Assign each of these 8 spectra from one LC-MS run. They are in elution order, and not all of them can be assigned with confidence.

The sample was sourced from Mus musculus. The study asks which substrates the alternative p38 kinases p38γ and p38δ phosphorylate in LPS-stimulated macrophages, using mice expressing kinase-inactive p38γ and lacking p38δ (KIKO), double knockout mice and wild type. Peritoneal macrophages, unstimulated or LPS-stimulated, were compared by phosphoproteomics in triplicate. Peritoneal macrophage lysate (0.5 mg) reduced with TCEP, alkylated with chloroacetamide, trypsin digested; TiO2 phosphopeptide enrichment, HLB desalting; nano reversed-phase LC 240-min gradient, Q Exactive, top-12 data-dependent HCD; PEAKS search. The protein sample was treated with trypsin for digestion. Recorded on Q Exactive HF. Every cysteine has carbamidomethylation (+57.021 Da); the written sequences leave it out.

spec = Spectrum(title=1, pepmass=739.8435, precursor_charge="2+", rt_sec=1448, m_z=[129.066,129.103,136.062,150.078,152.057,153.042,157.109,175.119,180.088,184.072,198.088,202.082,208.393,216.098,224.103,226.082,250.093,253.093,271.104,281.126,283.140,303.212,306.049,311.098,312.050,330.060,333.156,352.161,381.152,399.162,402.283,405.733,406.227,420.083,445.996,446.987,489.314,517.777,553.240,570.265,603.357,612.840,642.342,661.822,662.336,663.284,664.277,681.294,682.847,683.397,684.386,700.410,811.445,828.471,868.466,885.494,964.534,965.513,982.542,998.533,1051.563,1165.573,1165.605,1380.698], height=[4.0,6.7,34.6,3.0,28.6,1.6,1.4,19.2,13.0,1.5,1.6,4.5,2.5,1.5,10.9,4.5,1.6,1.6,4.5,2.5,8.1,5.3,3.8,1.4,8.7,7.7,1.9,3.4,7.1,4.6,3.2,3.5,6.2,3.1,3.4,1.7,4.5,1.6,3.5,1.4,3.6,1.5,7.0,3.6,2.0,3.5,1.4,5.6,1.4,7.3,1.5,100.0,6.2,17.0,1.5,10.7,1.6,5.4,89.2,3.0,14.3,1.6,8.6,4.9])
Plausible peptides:
1. GASNS[+79.9663]PGQPNSVKR, confident
Chemical formula: C56H96N21O24P | Theoretical neutral mass: 1477.6675 Da | Precursor mass error: +3.4 ppm | Matched intensity: 63% | From protein: RNA-binding protein 25 (Rbm25, B2RY56) | Location: 668-681 | Species: Mus musculus | Specificity: one end was not made by the enzyme | Order not shown by the fragments: G1-A2, N4-S5
Annotated peaks:
* 129.066 = b(2)+
* 157.109 = y(1)-H2O+
* 175.119 = y(1)+
* 184.072 = SN-H2O internal
* 198.088 = b(3)-H2O+
* 202.082 = SN internal
* 216.098 = b(3)+
* 283.140 = PGQ internal
* 303.212 = y(2)+
* 399.162 = b(5)-H3PO4+
* 402.283 = y(3)+
* 405.733 = y(7)-H2O++
* 406.227 = y(7)-NH3++
* 489.314 = y(4)+
* 553.240 = b(7)-H3PO4+
* 603.357 = y(5)+
* 662.336 = y(13)-H3PO4++
* 681.294 = b(8)-H3PO4+
* 700.410 = y(6)+
* 811.445 = y(7)-NH3+
* 828.471 = y(7)+
* 868.466 = y(8)-NH3+
* 885.494 = y(8)+
* 964.534 = y(9)-H2O+
* 965.513 = y(9)-NH3+
* 982.542 = y(9)+
* 1051.563 = y(10)-H3PO4+
* 1165.605 = y(11)-H3PO4+

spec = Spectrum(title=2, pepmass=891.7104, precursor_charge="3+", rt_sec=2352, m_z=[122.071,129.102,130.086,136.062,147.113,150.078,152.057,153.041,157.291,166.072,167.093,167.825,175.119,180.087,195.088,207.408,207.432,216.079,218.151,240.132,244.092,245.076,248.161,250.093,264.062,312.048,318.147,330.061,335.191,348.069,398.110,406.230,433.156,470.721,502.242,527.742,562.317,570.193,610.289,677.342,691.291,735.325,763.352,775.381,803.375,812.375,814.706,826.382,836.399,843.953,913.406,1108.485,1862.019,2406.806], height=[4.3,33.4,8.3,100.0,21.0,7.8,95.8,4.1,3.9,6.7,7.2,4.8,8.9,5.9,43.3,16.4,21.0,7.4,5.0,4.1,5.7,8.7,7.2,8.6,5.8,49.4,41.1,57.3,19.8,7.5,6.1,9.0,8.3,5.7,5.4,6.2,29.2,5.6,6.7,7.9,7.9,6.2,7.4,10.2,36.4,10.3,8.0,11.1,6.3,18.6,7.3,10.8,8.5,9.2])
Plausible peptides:
1. HGPSSSHIHNT[+79.9663]GADSPSCSN[+0.9840]GVASTK, fairly confident
Chemical formula: C103H162N35O45PS | Theoretical neutral mass: 2672.0922 Da | Precursor mass error: +6.4 ppm | Matched intensity: 31% | From protein: Ran-binding protein 10 (Ranbp10, Q6VN19) | Location: 372-397 | Species: Mus musculus | Order not shown by the fragments: H1-G2, P3-I8, T11-G12, A13-S15, P16-S19, G21-V22
Annotated peaks:
* 129.102 = y(1)-H2O+
* 130.086 = y(1)-NH3+
* 147.113 = y(1)+
* 167.093 = a(2)+
* 195.088 = b(2)+
* 244.092 = GAD internal
* 248.161 = y(2)+
* 335.191 = y(3)+
* 406.230 = y(4)+
* 470.721 = b(9)++
* 527.742 = b(10)++
* 562.317 = y(6)+
* 677.342 = y(7)+
* 691.291 = y(14)++
* 775.381 = a(8)+
* 803.375 = b(8)+
* 1108.485 = y(11)+

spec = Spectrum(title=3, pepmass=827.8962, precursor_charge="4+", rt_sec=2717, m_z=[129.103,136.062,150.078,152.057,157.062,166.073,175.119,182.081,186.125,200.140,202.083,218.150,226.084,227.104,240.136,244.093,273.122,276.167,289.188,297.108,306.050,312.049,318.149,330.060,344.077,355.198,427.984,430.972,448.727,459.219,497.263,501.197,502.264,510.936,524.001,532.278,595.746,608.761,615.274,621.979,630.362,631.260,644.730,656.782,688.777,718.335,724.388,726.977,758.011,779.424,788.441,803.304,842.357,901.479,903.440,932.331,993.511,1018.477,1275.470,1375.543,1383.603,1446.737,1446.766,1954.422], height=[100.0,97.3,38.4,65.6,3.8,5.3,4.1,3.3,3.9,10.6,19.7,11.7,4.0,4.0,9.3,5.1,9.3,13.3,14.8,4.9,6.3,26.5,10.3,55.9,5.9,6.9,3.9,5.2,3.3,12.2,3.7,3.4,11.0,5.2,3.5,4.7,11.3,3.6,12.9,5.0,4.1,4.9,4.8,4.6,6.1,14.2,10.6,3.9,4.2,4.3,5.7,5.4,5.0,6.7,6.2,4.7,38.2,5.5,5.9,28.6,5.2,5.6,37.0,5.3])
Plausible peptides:
1. SNAVSPT[+79.9663]RNEEN[+0.9840]GAPEKPVEKPHEKPETR, leaning
2. SNAVSPT[+79.9663]RN[+0.9840]EENGAPEKPVEKPHEKPETR, doubtful
From protein: La-related protein 4 (Larp4, Q8BWW4) | Location: 638-666 | Species: Mus musculus
Annotated peaks, taking the likeliest candidate:
* 175.119 = y(1)+
* 202.083 = b(2)+
* 273.122 = b(3)+
* 276.167 = y(2)+
* 448.727 = y(7)++
* 459.219 = b(5)+
* 497.263 = y(8)++
* 502.264 = y(4)+
* 630.362 = y(5)+
* 779.424 = y(13)-NH3++
* 993.511 = y(8)+
* 1446.766 = y(12)+

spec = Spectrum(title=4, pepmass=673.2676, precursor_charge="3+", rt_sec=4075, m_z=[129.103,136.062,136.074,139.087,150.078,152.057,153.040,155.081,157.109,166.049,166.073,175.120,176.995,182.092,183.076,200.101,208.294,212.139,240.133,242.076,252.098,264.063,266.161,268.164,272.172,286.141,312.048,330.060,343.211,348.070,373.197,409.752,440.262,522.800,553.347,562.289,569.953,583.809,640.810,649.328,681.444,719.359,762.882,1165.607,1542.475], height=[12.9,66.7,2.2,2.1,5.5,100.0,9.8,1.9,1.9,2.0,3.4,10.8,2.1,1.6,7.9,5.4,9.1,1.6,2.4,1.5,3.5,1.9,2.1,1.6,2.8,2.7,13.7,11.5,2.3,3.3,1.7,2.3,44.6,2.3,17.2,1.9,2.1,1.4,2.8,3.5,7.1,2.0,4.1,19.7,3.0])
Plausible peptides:
1. AQS[+79.9663]GTDS[+79.9663]S[+79.9663]PEHKIPAPR, leaning
2. AQSGT[+79.9663]DS[+79.9663]S[+79.9663]PEHKIPAPR, doubtful
These differ only in where the modification sits.
From protein: Serine/arginine repetitive matrix protein 2 (Srrm2, Q8BTI8) | Location: 1570-1586 | Species: Mus musculus
Annotated peaks, taking the likeliest candidate:
* 157.109 = y(1)-H2O+
* 175.120 = y(1)+
* 182.092 = b(2)-H2O+
* 183.076 = b(2)-NH3+
* 200.101 = b(2)+
* 272.172 = y(2)+
* 343.211 = y(3)+
* 409.752 = y(7)++
* 440.262 = y(4)+
* 522.800 = y(9)++
* 553.347 = y(5)+
* 640.810 = y(11)-H3PO4++
* 681.444 = y(6)+

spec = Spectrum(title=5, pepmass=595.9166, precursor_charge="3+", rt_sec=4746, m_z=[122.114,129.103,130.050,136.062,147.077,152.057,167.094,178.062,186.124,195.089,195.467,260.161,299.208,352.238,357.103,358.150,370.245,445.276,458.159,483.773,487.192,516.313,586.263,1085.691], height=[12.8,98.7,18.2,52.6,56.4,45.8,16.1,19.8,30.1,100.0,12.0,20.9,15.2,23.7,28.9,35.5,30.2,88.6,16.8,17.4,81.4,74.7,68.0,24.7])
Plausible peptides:
1. GHYEVTGS[+79.9663]DDEAGKLQ, leaning
2. GHYEVT[+79.9663]GSDDEAGKLQ, doubtful
These differ only in where the modification sits.
From protein: AHNAK nucleoprotein (Ahnak, E9Q616) | Location: 5600-5615 | Species: Mus musculus
Annotated peaks, taking the likeliest candidate:
* 130.050 = y(1)-NH3+
* 147.077 = y(1)+
* 167.094 = a(2)+
* 186.124 = GK internal
* 195.089 = b(2)+
* 260.161 = y(2)+
* 299.208 = GKL internal
* 358.150 = b(3)+
* 370.245 = y(3)-H2O+
* 445.276 = y(4)+
* 487.192 = b(4)+
* 516.313 = y(5)+
* 586.263 = b(5)+

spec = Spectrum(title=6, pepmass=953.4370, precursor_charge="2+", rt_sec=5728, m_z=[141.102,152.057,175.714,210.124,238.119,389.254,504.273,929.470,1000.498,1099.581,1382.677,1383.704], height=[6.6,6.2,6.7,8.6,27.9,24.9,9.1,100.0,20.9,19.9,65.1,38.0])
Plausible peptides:
1. STS[+79.9663]PAPADVAPAQEDLRT, leaning
2. S[+79.9663]TSPAPADVAPAQEDLRT, doubtful
3. ST[+79.9663]SPAPADVAPAQEDLRT, doubtful
These differ only in where the modification sits.
From protein: Ras GTPase-activating protein-binding protein 1 (G3bp1, P97855) | Location: 229-246 | Species: Mus musculus
Annotated peaks, taking the likeliest candidate:
* 389.254 = y(3)+
* 504.273 = y(4)+
* 929.470 = y(8)+
* 1000.498 = y(9)+
* 1099.581 = y(10)+
* 1382.677 = y(13)+

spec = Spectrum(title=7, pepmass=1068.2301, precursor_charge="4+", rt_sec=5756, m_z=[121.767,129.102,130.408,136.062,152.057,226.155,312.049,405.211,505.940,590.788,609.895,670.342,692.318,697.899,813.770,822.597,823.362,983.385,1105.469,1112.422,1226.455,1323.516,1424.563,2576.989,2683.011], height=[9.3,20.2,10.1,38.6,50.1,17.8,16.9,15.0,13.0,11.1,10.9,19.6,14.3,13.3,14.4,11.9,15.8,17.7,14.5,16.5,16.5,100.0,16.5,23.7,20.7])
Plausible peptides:
1. KPS[+79.9663]ELNGEASKSQEM[+15.9949]VHLVNKEPSETPDQCMTADETR via the M+1 peak, doubtful
2. KPSELNGEAS[+79.9663]KSQEM[+15.9949]VHLVNKEPSETPDQCMTADETR via the M+1 peak, doubtful
3. KPSELNGEASKS[+79.9663]QEM[+15.9949]VHLVNKEPSETPDQCMTADETR via the M+1 peak, doubtful
4. KPSELNGEASKSQEM[+15.9949]VHLVNKEPS[+79.9663]ETPDQCMTADETR via the M+1 peak, doubtful
These differ only in where the modification sits.
Annotated peaks, taking the likeliest candidate:
* 226.155 = b(2)+
* 405.211 = y(3)+
* 692.318 = y(6)+
* 823.362 = y(7)+
* 983.385 = y(8)+
* 1226.455 = y(10)+
* 1323.516 = y(11)+
* 1424.563 = y(12)+

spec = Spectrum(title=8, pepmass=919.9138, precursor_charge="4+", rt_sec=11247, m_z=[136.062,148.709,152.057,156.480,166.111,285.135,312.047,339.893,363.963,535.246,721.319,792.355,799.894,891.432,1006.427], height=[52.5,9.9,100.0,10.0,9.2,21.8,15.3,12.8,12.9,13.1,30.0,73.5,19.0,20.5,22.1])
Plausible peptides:
1. FHSLCDKYSNVVFLEVDVDDCQDVAADCEVK, tentative
Annotated peaks:
* 285.135 = b(2)+
* 721.319 = y(6)+
* 792.355 = y(7)+
* 891.432 = y(8)+